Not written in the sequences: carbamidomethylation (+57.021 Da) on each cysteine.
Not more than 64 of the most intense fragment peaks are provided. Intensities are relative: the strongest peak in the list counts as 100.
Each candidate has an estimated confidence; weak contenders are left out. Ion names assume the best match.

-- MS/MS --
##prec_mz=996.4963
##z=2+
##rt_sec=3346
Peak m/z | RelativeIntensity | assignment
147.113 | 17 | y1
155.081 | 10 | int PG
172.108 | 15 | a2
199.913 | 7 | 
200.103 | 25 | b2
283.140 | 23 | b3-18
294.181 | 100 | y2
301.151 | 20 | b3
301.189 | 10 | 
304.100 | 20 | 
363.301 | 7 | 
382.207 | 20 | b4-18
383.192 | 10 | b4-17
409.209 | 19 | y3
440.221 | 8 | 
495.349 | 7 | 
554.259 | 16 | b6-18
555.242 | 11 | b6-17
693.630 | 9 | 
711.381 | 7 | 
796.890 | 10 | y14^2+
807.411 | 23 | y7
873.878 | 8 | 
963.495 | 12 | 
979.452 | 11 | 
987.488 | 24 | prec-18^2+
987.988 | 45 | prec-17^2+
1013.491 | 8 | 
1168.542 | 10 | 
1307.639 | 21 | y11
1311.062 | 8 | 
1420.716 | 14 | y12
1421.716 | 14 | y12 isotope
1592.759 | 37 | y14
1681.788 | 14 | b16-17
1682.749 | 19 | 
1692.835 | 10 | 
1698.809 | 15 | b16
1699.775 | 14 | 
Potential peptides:
* QATVGDINTERPGMLDFK (confidence 99%)
Modified residues: none; Precursor error: -0.1 ppm; Matched intensity: 74%; Taxon: Bos taurus; Stretches of unproven order: Q1-A2, G5-D6, N8-R11, P12-L15

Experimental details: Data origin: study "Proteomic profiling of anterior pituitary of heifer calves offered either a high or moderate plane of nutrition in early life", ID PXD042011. The origin of the sample is Bos taurus. Sample conditions: material: anterior pituitary; treatment: high plane of nutrition; time: 21 weeks of age. Cleaved with trypsin. Instrument used: Q Exactive HF. Fragmentation used: HCD.